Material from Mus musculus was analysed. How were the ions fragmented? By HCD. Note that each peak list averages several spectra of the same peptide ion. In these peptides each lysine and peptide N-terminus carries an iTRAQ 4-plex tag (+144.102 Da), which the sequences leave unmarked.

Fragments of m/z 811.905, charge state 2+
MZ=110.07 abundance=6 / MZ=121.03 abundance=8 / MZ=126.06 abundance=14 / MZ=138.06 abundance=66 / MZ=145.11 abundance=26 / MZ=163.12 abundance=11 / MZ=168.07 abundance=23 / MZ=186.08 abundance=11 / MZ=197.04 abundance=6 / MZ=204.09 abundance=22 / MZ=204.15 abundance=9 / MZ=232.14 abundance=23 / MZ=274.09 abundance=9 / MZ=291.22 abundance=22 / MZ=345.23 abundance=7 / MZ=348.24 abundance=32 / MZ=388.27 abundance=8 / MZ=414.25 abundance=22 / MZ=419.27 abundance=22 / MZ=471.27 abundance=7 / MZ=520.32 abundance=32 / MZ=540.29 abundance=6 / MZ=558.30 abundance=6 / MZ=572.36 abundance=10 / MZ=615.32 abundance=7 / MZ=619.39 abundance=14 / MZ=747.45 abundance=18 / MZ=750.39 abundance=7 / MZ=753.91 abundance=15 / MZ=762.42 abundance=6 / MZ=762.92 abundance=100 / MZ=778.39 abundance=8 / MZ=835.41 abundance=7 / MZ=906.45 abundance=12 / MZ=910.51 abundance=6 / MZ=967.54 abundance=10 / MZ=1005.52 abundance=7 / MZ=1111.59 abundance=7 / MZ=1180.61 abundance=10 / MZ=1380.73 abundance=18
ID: SLS(+79.97)GSGYGAVTAGK 98%
Modified residues: phosphorylation on S3 | Calculated mass: 1621.7956 Da | Bonds covered: 11 of 13 | From protein: Smoothelin-like protein 2 (Smtnl2, Q8CI12) | Position in protein: 248-261 | Species: Mus musculus | Residues the ladder does not order: G4-S5, G8-A9
Assigned peaks: 291.22 y1; 348.24 y2; 419.27 y3; 520.32 y4; 619.39 y5; 747.45 y7; 910.51 y8; 967.54 y9; 1111.59 y11; 232.14 b1; 345.23 b2; 1180.61 y12-H3PO4; 414.25 b3-H3PO4; 471.27 b4-H3PO4; 558.30 b5-H3PO4; 615.32 b6-H3PO4; 778.39 b7-H3PO4; 835.41 b8-H3PO4; 906.45 b9-H3PO4; 1005.52 b10-H3PO4; 204.15 a1; 762.92 prec-H3PO4++; 145.11 tag ion